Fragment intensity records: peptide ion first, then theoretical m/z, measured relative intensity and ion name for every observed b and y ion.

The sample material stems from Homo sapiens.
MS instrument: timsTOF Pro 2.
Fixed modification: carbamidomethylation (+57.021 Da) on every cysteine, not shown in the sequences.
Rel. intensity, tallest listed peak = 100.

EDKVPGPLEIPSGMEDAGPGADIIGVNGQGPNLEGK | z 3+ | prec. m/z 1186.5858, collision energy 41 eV
- (472.240 100) "b(4)"
- (714.378 89) "y(7)"
- (1078.578 56) "b(10)"
- (1169.591 39) "y(12)"
- (1195.083 80) "b(24)^2"
- (1240.590 34) "y(26)^2"
- (1282.675 97) "y(13)"
- (1422.690 36) "b(29)^2"

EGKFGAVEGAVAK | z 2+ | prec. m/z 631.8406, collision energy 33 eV
- (218.150 15) "y(2)"
- (445.277 32) "y(5)"
- (462.235 62) "b(4)"
- (519.256 51) "b(5)"
- (574.320 17) "y(6)"
- (590.293 54) "b(6)"
- (673.388 38) "y(7)"
- (744.425 54) "y(8)"
- (801.446 65) "y(9)"
- (948.515 100) "y(10)"
- (1116.568 35) "b(12)"

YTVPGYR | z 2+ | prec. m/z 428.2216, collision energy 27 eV
- (265.118 5) "b(2)"
- (395.204 18) "y(3)"
- (492.257 100) "y(4)"
- (591.325 22) "y(5)"
- (692.373 23) "y(6)"

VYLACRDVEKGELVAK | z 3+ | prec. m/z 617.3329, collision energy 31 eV
- (218.150 100) "y(2)"
- (447.260 32) "b(4)"
- (702.369 35) "y(12)^2"
- (737.888 53) "y(13)^2"
- (744.461 29) "y(7)"
- (767.390 31) "b(13)^2"
- (794.430 31) "y(14)^2"
- (873.504 64) "y(8)"
- (875.961 32) "y(15)^2"
- (878.419 34) "b(7)"

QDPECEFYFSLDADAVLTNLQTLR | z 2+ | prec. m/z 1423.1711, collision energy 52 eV
- (389.251 13) "y(3)"
- (517.309 100) "y(4)"
- (759.261 31) "b(6)"
- (845.484 69) "y(7)"
- (958.568 63) "y(8)"
- (1216.462 15) "b(9)"
- (1303.494 27) "b(10)"
- (1429.765 51) "y(13)"

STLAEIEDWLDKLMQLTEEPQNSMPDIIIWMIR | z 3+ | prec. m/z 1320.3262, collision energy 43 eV
- (373.208 77) "b(4)"
- (419.243 77) "y(3)"
- (718.407 44) "y(5)"
- (857.444 75) "y(14)^2"
- (1037.011 61) "y(17)^2"
- (1093.553 100) "y(18)^2"
- (1123.548 44) "b(19)^2"
- (1156.655 35) "y(9)"
- (1223.102 19) "y(20)^2"
- (1488.770 23) "y(12)"
- (1621.286 75) "b(28)^2"
- (1645.814 19) "b(14)"

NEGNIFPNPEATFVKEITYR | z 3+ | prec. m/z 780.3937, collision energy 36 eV
- (244.093 45) "b(2)"
- (301.114 18) "b(3)"
- (415.157 58) "b(4)"
- (439.230 23) "y(3)"
- (528.241 35) "b(5)"
- (552.314 38) "y(4)"
- (681.357 25) "y(5)"
- (727.388 40) "y(12)^2"
- (784.409 48) "y(13)^2"
- (832.936 76) "y(14)^2"
- (894.434 36) "b(16)^2"
- (906.470 100) "y(15)^2"
- (908.520 50) "y(7)"
- (963.012 36) "y(16)^2"
- (1020.033 41) "y(17)^2"
- (1048.544 8) "y(18)^2"
- (1055.588 8) "y(8)"
- (1156.636 26) "y(9)"
- (1356.716 21) "y(11)"
- (1453.769 21) "y(12)"
- (1567.812 8) "y(13)"
- (1664.864 36) "y(14)"

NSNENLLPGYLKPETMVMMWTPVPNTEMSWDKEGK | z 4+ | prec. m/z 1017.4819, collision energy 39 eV
- (316.125 60) "b(3)"
- (333.177 60) "y(3)"
- (445.168 29) "b(4)"
- (672.295 13) "b(6)"
- (785.379 14) "b(7)"
- (785.399 48) "b(14)^2"
- (809.383 100) "y(14)^2"
- (950.977 47) "b(17)^2"
- (1016.498 75) "b(18)^2"
- (1018.466 45) "y(17)^2"
- (1082.018 90) "b(19)^2"
- (1083.986 13) "y(18)^2"
- (1102.516 30) "b(10)"
- (1133.521 53) "y(19)^2"
- (1225.581 27) "b(21)^2"
- (1362.612 62) "y(23)^2"